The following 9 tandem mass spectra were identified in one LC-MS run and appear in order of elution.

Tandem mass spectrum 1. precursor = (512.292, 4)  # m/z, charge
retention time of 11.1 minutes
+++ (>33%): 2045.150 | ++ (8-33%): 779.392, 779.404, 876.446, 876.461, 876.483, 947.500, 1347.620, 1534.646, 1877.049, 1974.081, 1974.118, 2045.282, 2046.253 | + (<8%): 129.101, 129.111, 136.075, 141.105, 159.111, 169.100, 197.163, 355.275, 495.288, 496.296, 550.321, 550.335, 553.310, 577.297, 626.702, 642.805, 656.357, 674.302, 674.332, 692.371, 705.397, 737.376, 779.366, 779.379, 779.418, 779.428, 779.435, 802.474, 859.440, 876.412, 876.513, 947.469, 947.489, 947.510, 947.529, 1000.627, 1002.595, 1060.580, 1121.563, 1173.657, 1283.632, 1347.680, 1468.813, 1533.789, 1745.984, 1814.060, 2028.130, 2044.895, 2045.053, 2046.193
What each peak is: 553.31 (y4), 779.40 (y6), 876.46 (y7), 947.49 (y8), 1060.58 (y9), 1173.66 (y10), 169.10 (b2), 550.34 (b10^2+), 859.44 (y7-NH3), 1814.06 (y16-CH4SO), 141.11 (a2), 136.08 (imm. Y)
Proposed peptides:
1) APSTM[+15.9949]KIKIIAPPERKYS	90%
Chemical formula: C92H156N24O26S
Bonds covered: 7 of 17
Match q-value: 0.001
Observed mass: 2045.139 Da
Order not shown by the fragments: A1-P2, S3-K8, P13-E14, R15-S18

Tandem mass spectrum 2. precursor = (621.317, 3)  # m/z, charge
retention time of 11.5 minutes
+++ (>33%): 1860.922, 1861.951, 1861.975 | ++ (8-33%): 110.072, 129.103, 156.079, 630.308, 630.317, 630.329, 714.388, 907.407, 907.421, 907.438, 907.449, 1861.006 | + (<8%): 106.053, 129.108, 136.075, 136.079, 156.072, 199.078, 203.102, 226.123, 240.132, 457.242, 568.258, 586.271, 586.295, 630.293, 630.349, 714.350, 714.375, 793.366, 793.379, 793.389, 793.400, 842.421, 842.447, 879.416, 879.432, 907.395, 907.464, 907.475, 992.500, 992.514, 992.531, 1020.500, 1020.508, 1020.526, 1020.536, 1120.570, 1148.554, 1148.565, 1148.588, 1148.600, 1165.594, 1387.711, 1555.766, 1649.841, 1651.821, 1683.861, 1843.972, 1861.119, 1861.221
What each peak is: 156.08 (y1), 457.24 (y4), 714.38 (y6), 630.32 (b6), 793.38 (b7), 907.42 (b8), 1020.51 (b9), 1148.57 (b10), 879.43 (a8), 992.51 (a9), 1120.57 (a10), 110.07 (imm. H), 136.08 (imm. Y)
Proposed peptides:
1) GRTLSDYNIQKESTLH	90%
Chemical formula: C79H128N24O28
Bonds covered: 7 of 15
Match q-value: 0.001
Observed mass: 1860.929 Da
Order not shown by the fragments: G1-D6, K11-E12, S13-L15

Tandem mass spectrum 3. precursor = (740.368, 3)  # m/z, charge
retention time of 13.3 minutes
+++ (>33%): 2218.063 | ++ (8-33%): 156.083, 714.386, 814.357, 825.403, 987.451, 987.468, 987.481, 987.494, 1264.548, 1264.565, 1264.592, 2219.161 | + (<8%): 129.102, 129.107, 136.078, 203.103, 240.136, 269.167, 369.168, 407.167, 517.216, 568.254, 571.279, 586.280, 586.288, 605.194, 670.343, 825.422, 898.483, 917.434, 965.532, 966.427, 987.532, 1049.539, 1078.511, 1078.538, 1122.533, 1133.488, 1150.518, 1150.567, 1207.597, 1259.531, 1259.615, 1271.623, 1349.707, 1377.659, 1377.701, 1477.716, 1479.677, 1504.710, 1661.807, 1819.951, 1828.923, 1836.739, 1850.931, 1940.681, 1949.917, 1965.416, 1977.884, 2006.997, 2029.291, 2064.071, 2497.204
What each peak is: 586.28 (y5), 714.39 (y6), 571.28 (b5), 987.47 (b9), 1150.52 (b10), 1264.59 (b11), 1377.66 (b12), 825.40 (y7-NH3), 1133.49 (b10-NH3), 1122.53 (a10), 136.08 (imm. Y)
Proposed peptides:
1) LEDGRTLSDYNIQKESTLH	90%
Chemical formula: C94H151N27O35
Bonds covered: 7 of 18
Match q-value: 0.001
Observed mass: 2218.082 Da
Order not shown by the fragments: L1-R5, T6-D9, E15-H19

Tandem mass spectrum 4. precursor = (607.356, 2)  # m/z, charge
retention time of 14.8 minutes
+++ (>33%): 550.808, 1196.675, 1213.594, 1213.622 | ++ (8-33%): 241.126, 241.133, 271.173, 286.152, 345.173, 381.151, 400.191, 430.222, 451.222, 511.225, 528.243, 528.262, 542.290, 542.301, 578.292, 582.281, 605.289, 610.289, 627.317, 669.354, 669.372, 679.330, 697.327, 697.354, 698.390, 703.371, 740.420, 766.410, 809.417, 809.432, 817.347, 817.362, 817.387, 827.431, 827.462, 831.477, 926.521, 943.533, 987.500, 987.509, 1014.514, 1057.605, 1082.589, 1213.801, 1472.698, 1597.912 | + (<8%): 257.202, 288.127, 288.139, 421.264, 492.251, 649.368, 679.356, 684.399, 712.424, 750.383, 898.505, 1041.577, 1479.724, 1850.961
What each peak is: 1057.61 (y9), 286.15 (b2), 400.19 (b3), 528.24 (b4), 627.32 (b5), 827.43 (b7), 926.52 (b8), 1082.59 (b9), 271.17 (y2-NH3), 511.23 (b4-NH3), 610.29 (b5-NH3), 809.43 (b7-H2O), 898.51 (a8)
Proposed peptides:
1) RENQVLSVRI	90%
Chemical formula: C51H92N18O16
Bonds covered: 8 of 9
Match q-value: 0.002
Observed mass: 1212.697 Da
Order not shown by the fragments: L6-S7

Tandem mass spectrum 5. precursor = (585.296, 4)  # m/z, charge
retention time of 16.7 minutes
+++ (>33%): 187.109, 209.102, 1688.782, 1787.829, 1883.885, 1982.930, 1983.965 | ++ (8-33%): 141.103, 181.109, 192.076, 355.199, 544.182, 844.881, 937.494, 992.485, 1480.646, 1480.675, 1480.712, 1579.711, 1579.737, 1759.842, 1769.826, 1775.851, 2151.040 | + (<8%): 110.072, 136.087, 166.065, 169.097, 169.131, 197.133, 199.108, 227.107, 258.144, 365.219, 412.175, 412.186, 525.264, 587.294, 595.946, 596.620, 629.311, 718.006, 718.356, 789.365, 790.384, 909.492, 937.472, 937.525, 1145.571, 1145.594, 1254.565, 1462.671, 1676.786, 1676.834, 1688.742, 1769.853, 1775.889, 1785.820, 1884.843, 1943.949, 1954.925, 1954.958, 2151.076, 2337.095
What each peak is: 187.11 (y2), 258.14 (y3), 355.20 (y4), 209.10 (b2), 1145.59 (b10), 1688.78 (b15), 844.88 (b15^2+), 1787.83 (b16), 596.62 (b16^3+), 1983.97 (b18), 992.49 (b18^2+), 718.01 (b20^3+), 169.10 (y2-H2O), 1769.83 (b16-H2O), 181.11 (a2), 1759.84 (a16), 365.22 (PVPA internal), 412.19 (PEGQ internal), 110.07 (imm. H)
Proposed peptides:
1) AHPEGQLKFHPDTDDVPVPAPA	90%
Chemical formula: C105H156N28O33
Bonds covered: 7 of 21
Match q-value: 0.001
Observed mass: 2337.155 Da
Order not shown by the fragments: A1-H2, P3-H10, P11-D15, P17-V18, P21-A22

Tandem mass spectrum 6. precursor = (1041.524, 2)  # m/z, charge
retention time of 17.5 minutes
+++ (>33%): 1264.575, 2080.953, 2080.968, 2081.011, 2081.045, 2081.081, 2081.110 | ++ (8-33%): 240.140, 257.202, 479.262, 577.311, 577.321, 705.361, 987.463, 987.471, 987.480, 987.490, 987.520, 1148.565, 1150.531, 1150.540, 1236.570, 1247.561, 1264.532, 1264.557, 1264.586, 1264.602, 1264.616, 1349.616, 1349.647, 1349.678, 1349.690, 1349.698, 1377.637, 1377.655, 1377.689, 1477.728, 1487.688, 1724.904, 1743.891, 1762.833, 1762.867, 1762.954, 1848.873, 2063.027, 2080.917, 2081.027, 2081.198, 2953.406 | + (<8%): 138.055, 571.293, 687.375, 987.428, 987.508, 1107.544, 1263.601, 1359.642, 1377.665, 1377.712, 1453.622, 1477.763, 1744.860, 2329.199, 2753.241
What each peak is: 577.32 (y5), 1724.90 (y15), 571.29 (b5), 987.47 (b9), 1150.54 (b10), 1264.58 (b11), 1377.67 (b12), 1762.87 (b15), 687.38 (y6-H2O), 1247.56 (b11-NH3), 1359.64 (b12-H2O), 1487.69 (b13-H2O), 1744.86 (b15-H2O), 1349.68 (a12)
Proposed peptides:
1) LEDGRTLSDYNIQKESTL	90%
Chemical formula: C88H144N24O34
Bonds covered: 8 of 17
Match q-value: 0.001
Observed mass: 2081.033 Da
Order not shown by the fragments: L1-D3, G4-R5, T6-D9, K14-E15, S16-L18

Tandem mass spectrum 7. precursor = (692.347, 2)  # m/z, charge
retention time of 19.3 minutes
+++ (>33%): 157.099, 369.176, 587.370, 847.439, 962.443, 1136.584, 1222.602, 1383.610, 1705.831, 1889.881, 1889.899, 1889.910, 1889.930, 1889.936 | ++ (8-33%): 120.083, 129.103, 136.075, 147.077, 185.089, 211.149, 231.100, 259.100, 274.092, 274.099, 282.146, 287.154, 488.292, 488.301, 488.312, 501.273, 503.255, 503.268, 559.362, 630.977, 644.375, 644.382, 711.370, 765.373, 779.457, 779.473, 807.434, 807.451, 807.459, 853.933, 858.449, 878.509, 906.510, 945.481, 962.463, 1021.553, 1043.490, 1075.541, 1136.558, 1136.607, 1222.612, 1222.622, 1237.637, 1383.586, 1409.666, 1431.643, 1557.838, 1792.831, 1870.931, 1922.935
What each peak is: 147.08 (y1), 488.30 (b4), 587.37 (b5), 644.38 (b6), 807.45 (b7), 906.51 (b8), 1021.55 (b9), 1136.58 (b10), 1237.64 (b11), 231.10 (y2-NH3), 287.15 (b2-NH3), 779.46 (a7), 120.08 (imm. F), 136.08 (imm. Y)
Proposed peptides:
1) RFIAVGYVDDTQ	99%
Chemical formula: C62H94N16O20
Bonds covered: 8 of 11
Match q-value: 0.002
Observed mass: 1382.679 Da
Order not shown by the fragments: R1-A4

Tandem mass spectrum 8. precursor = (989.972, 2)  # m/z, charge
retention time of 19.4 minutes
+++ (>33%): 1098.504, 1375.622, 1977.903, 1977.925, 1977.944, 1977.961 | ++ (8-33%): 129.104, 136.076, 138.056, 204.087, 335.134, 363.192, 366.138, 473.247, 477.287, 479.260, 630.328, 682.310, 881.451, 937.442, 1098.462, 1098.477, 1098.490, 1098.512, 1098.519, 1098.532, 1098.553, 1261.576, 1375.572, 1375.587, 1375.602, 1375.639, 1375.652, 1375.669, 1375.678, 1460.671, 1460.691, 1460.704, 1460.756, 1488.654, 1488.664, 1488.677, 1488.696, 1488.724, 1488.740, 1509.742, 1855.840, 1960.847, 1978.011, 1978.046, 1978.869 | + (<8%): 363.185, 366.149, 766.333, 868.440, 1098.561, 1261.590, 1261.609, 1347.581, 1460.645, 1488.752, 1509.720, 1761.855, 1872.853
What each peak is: 363.19 (y3), 881.45 (y7), 682.31 (b6), 1098.50 (b10), 1261.58 (b11), 1375.62 (b12), 1488.70 (b13), 937.44 (b16^2+), 766.33 (b7-NH3), 1460.70 (a13), 136.08 (imm. Y)
Proposed peptides:
1) [-17.0265]-QLEDGRTLSDYNIQKES	90%
Chemical formula: C83H131N23O33
Bonds covered: 7 of 16
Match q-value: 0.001
Observed mass: 1977.929 Da
Order not shown by the fragments: Q1-R6, T7-D10, K15-E16

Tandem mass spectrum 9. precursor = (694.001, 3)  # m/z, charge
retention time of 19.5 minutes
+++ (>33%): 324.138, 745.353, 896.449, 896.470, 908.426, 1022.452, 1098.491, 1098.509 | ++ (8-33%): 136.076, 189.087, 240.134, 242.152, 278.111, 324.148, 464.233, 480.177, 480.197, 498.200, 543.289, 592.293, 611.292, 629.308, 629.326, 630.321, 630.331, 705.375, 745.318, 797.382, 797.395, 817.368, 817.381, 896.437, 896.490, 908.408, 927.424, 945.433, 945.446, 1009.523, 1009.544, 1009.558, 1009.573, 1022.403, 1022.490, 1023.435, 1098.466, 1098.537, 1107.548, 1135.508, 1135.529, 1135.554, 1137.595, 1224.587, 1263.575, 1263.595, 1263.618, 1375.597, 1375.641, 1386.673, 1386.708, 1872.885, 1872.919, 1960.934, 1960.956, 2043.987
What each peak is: 464.23 (y4), 592.29 (y5), 705.38 (y6), 896.45 (b8), 1098.51 (b10), 1375.60 (b12), 1960.93 (b17), 189.09 (y2-H2O), 797.40 (y14-H2O^2+), 136.08 (imm. Y)
Proposed peptides:
1) [-17.0265]-QLEDGRTLSDYNIQKEST	90%
Chemical formula: C87H138N24O35
Bonds covered: 6 of 17
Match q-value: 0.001
Observed mass: 2078.981 Da
Order not shown by the fragments: Q1-L8, S9-D10, Y11-N12, K15-S17

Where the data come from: The sample was obtained from Homo sapiens. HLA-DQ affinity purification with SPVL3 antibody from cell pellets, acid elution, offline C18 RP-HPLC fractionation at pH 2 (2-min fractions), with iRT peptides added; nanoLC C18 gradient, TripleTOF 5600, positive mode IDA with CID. Conditions of this sample: run type: fraction series; strain: IHW09084; material: HLA-homozygous B lymphoblastoid cells; medium: RPMI with 15% fetal bovine serum and sodium pyruvate; extract: HLA-DQ-bound peptides (SPVL3 antibody affinity eluate); fraction: RP-HPLC fraction 20. Undigested sample; no protease applied. Run on TripleTOF 5600.